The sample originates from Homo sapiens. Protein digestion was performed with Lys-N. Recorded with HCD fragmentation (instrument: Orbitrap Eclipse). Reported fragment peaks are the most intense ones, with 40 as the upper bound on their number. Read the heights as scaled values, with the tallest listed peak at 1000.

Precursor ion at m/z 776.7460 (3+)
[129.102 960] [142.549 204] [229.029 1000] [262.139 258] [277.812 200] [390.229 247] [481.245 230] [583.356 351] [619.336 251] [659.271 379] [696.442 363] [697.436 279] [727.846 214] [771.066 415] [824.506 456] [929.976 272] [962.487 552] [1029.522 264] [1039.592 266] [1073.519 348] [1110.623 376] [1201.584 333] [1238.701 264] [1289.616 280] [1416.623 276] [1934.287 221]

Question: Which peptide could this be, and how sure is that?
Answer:
1. KAAAQLLQSQAQQSGAQQTKKD: secure

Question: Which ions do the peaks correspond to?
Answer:
262.139,y2 +KD
390.229,y3 +K
619.336,y5 +QT
962.487,y9
929.976,y17++
1029.522,y19++ +AQ
583.356,b6
696.442,b7 +L
824.506,b8 +Q
1039.592,b10 +SQ
1110.623,b11 +A
1238.701,b12 +Q
1073.519,y10-NH3
1201.584,y11-NH3
771.066,precursor-NH3+++